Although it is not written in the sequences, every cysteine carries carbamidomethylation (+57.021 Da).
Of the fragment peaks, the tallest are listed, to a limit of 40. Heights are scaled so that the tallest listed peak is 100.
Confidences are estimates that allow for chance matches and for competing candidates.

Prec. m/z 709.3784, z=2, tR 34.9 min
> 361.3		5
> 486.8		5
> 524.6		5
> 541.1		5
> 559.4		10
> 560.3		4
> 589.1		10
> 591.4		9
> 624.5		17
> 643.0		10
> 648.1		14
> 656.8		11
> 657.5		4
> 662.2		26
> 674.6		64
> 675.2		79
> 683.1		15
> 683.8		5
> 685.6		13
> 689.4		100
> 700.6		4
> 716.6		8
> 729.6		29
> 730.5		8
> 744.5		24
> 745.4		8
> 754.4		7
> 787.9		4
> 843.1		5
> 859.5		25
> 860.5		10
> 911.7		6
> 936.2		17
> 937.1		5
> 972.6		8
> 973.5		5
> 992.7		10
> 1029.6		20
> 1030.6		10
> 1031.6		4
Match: VAAFGLDPDLMIR, very strong, 99%
Modifications: none
Monoisotopic mass: 1416.7435 Da
Explained intensity: 38%
Cleavages seen: 6 of 12
Source protein: Glutathione biosynthesis bifunctional protein GshAB (gshAB, A0ABT5UR98)
Protein positions: 349-361
Observed mass: 1416.742 Da
Residues the ladder does not order: V1-A2, P8-R13
Matched peaks:
> 361.3		5 a4
> 486.8		5 y8^2+
> 524.6		5 unassigned
> 541.1		5 unassigned
> 559.4		10 b6
> 560.3		4 b6 13C
> 589.1		10 y10^2+
> 591.4		9 unassigned
> 624.5		17 y11^2+
> 643.0		10 unassigned
> 648.1		14 unassigned
> 656.8		11 unassigned
> 657.5		4 unassigned
> 662.2		26 unassigned
> 674.6		64 b7
> 675.2		79 unassigned
> 683.1		15 unassigned
> 683.8		5 unassigned
> 685.6		13 unassigned
> 689.4		100 unassigned
> 700.6		4 p-18^2+
> 716.6		8 unassigned
> 729.6		29 unassigned
> 730.5		8 unassigned
> 744.5		24 y6
> 745.4		8 y6 13C
> 754.4		7 b8-17
> 787.9		4 unassigned
> 843.1		5 unassigned
> 859.5		25 y7
> 860.5		10 y7 13C
> 911.7		6 unassigned
> 936.2		17 unassigned
> 937.1		5 unassigned
> 972.6		8 y8
> 973.5		5 y8 13C
> 992.7		10 unassigned
> 1029.6		20 y9
> 1030.6		10 y9 13C
> 1031.6		4 unassigned

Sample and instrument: The sample analysed here came from Eubacterium limosum. Anaerobic cultures harvested at OD600 0.45; cryogrinding, RIPA and urea/thiourea lysis, TCA precipitation, trypsin digestion; 2D LC (high-pH C18, 8 fractions, then low-pH C18) on Orbitrap Fusion with CID/ETD ion-trap MS2. Cleaved with trypsin. Instrument used: Orbitrap Fusion. Fragment m/z values are accurate only to about 0.5.